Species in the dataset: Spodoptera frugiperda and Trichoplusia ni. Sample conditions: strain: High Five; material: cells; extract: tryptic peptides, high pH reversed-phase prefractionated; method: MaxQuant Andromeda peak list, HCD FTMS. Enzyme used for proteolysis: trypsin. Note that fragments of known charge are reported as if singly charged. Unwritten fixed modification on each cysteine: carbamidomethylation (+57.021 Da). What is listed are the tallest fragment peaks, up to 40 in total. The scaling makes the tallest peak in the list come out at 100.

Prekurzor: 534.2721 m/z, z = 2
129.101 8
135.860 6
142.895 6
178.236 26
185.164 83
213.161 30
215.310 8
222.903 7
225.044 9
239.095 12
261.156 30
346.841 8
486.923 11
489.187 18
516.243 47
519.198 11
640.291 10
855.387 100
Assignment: VLSQTYDNK (0.90)
Calculated monoisotopic mass: 1066.5295 Da
Share of listed intensity explained: 61%
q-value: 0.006
Precursor neutral mass: 1066.530 Da
Order not fixed by the main ion series: V1-L2, S3-Q4, T5-D7, N8-K9
Peak assignments: y7 at 855.387 | a2 at 185.164 | b2 at 213.161 | y2 at 261.156 | y5 at 640.291 | y1-H2O at 129.101